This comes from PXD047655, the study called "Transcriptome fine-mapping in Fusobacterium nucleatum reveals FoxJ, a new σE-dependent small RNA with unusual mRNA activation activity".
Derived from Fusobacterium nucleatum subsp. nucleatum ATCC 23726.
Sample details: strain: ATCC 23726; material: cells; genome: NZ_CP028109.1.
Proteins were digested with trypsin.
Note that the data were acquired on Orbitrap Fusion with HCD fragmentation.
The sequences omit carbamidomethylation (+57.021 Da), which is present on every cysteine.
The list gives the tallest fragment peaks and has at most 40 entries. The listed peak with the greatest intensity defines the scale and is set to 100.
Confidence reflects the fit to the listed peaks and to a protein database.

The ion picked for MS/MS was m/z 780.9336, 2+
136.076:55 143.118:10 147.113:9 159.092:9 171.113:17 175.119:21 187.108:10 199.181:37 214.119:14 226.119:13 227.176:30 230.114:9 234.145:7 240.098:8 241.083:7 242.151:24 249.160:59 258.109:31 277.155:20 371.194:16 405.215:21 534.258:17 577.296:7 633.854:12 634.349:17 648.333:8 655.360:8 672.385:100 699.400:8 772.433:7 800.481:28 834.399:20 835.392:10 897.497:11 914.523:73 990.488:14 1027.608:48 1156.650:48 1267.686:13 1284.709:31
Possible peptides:
1. YLQEINKPTWIR	firm
PTMs: none
Chemical formula: C73H113N19O19
Monoisotopic mass: 1559.8460 Da
Matched intensity: 76%
Backbone bonds with an ion: 8 of 11
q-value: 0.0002
Protein match: Pyruvate formate-lyase-activating enzyme (pflA, D5RDZ8)
Protein's organism: Fusobacterium nucleatum
Observed mass: 1559.853 Da
Order not fixed by the main ion series: P8-I11
Assignments:
ion	m/z
y1	175.119
y5	672.385
y6	800.481
y7	914.523
y8	1027.608
y9	1156.650
y10	1284.709
y11++	699.400
b2	277.155
b3	405.215
b4	534.258
y5-NH3	655.360
y7-NH3	897.497
y10-NH3	1267.686
y10-H2O++	633.854
y10-NH3++	634.349
a2	249.160
internal QE-CO	230.114
internal QE-H2O	240.098
internal LQ	242.151
internal QE	258.109
internal LQE	371.194
immonium Y	136.076
immonium W	159.092
Apparently also in the isolation window: IIVNMGVGEATQNSK (2+, m/z 780.90): y1 147.113, b2 227.176, y2 234.145, y5 577.296, y6 648.333, y8 834.399, y10 990.488